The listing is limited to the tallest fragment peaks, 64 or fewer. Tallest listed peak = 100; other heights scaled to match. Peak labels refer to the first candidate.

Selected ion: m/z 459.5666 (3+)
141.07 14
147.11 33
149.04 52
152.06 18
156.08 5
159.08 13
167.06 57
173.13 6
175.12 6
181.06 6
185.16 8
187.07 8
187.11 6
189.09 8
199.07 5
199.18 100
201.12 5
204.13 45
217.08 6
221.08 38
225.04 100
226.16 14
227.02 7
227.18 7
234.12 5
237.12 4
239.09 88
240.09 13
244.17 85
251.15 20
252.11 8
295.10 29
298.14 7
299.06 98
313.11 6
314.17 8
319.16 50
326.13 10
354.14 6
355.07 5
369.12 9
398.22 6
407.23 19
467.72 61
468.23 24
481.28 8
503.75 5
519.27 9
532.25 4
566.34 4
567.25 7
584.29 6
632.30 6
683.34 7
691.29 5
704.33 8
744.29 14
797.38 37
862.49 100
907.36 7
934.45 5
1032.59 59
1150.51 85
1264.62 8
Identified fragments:
m/z 147.11: y1 +K
m/z 244.17: y2 +P
m/z 407.23: y3 +Y
m/z 683.34: y5 +FE
m/z 797.38: y6 +N
m/z 467.72: y7++ +H
m/z 532.25: y8++ +E
m/z 1150.51: y9 +S
m/z 632.30: y10++ +I
m/z 227.18: b2 +LI
m/z 226.16: y2-H2O
m/z 567.25: y9-NH3++
m/z 199.18: a2
m/z 354.14: internal SEH
ID: LISEHNFEYPK, firm
Elemental formula: C64H93N15O19; Error: +0.5 ppm; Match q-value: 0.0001; Protein's organism: Caenorhabditis elegans; Precursor neutral mass: 1375.678 Da

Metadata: In terms of species, the sample is from Caenorhabditis elegans. Sample conditions: material: whole worm lysate, RNA bait pulldown; time: gravid adult; medium: NGM plates with E. coli HB101. The protease here was trypsin. Spectra from Q Exactive. These are deconvoluted peaks, so an ion of higher charge, the precursor included, can appear at its 1+ m/z.